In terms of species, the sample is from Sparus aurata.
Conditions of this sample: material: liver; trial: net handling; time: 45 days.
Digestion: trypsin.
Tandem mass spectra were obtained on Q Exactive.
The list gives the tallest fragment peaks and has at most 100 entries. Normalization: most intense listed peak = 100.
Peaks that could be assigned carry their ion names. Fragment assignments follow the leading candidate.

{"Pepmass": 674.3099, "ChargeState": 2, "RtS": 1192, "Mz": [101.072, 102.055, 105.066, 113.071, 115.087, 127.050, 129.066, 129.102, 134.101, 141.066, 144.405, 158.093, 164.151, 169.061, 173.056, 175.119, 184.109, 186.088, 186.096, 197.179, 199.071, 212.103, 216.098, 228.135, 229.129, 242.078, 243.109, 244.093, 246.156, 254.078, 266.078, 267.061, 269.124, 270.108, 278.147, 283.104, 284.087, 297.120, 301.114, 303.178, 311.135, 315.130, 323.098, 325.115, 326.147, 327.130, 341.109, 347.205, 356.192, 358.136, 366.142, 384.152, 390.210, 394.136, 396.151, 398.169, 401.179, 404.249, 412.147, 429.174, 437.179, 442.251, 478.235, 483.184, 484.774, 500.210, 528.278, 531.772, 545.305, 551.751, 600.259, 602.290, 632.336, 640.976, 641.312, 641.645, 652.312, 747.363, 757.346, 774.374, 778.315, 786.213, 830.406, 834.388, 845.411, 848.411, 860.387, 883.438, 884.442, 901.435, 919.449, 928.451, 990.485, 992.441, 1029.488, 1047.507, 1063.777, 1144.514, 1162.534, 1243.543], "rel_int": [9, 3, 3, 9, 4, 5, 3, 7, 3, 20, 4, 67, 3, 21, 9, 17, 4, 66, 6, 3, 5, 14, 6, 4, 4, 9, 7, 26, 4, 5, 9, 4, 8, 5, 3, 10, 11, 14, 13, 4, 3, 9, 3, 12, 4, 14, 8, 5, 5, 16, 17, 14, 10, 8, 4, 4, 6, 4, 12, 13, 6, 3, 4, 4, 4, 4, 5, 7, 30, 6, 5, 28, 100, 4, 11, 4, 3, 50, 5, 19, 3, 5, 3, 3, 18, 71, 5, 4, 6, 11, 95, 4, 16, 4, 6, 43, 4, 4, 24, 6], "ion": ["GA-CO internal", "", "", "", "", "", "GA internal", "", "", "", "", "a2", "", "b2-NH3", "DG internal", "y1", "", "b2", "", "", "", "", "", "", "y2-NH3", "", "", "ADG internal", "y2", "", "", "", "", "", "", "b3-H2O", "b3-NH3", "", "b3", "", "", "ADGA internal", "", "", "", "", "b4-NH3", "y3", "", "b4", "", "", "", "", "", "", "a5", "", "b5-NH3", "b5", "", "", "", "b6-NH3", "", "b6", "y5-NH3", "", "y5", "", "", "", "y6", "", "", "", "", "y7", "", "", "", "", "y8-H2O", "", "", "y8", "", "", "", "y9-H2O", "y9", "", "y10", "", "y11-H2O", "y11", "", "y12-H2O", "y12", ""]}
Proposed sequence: NADGAATDSPTTAR
Conf.: 0.99
Mods: none; Molecular formula: C52H86N18O24; Calculated monoisotopic mass: 1346.6062 Da; Matched intensity: 64%; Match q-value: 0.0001; Order not shown by the fragments: N1-A2, P10-T11